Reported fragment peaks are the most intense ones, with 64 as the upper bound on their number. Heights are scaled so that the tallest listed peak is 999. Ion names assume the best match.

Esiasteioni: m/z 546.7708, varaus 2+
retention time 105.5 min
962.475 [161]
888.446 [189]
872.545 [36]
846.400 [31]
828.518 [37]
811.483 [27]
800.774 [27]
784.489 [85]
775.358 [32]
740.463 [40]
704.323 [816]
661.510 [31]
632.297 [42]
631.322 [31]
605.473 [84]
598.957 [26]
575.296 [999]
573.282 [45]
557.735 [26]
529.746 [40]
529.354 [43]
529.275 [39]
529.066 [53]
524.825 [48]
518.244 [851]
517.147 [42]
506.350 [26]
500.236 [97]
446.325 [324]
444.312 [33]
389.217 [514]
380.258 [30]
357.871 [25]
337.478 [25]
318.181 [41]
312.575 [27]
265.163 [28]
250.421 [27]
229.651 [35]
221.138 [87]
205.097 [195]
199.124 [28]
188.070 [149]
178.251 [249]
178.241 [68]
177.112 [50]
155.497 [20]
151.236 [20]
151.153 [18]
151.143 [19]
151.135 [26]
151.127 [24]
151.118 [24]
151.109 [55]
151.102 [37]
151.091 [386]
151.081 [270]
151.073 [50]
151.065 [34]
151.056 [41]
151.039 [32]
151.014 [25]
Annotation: 205.097 (y1+), 318.181 (y2+), 389.217 (y3+), 500.236 (b5-H2O+), 518.244 (b5+), 575.296 (y4+), 704.323 (b6+), 775.358 (b7+), 888.446 (b8+)
Best candidate: TSTDIWALW
Conf.: very strong
Mods: none
Elemental formula: C52H73N11O15
Calculated mass: 1091.5288 Da
Precursor mass error: -1.6 ppm
Matched intensity: 53%
Bonds covered: 4 of 8
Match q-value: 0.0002
Measured neutral mass: 1091.527 Da

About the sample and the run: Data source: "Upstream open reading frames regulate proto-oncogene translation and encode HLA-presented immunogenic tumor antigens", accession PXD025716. Biological source: Homo sapiens. A protease was not used on the sample before the peptides were measured. The method of fragmentation was CID.